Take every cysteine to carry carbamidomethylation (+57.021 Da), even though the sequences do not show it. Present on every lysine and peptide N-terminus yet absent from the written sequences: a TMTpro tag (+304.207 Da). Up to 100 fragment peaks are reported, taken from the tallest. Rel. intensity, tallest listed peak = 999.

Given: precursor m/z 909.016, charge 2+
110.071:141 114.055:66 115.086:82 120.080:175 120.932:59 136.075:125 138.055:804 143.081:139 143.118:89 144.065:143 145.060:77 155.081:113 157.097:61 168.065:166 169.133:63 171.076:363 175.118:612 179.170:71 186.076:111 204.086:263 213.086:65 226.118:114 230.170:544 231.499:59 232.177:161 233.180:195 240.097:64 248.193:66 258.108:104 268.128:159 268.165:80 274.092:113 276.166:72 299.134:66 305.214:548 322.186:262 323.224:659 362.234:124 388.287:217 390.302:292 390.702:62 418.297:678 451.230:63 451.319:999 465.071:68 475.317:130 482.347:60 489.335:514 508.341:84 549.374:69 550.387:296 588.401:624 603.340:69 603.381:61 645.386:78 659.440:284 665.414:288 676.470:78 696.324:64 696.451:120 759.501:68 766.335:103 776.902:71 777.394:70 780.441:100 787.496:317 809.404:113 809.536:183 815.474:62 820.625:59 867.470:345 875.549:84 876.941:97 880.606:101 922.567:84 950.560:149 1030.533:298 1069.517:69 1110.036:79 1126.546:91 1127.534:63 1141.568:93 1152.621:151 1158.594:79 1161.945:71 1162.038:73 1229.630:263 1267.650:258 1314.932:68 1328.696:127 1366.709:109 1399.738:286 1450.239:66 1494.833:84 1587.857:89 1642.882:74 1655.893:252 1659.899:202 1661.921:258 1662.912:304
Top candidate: IAVAQYSDDVK
ID confidence: firm
Formula: C69[13C]14H135N15[15N]4O25; Calculated monoisotopic mass: 1816.0228 Da; Share of listed intensity explained: 41%; Cleavages seen: 10 of 10; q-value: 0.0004; From protein: Collagen alpha-3(VI) chain (COL6A3, P12111); Residues: 875-885; Neutral mass: 1816.017 Da
Peak annotations: 136.075 -> Imm-Y, 305.214 -> cleaved tag, 390.302 -> a1, 418.297 -> b1, 451.319 -> y1, 489.335 -> b2, 550.387 -> y2, 588.401 -> b3, 659.440 -> b4, 665.414 -> y3, 759.501 -> a5, 780.441 -> y4, 787.496 -> b5, 867.470 -> y5, 922.567 -> a6, 950.560 -> b6, 1030.533 -> y6, 1141.568 -> y7-NH3, 1152.621 -> b8, 1158.594 -> y7, 1229.630 -> y8, 1267.650 -> b9, 1328.696 -> y9, 1366.709 -> b10, 1399.738 -> y10

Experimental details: Sample source (organism): Homo sapiens. The sample was digested using trypsin. Fragmentation by HCD; spectra measured on Orbitrap Exploris 480.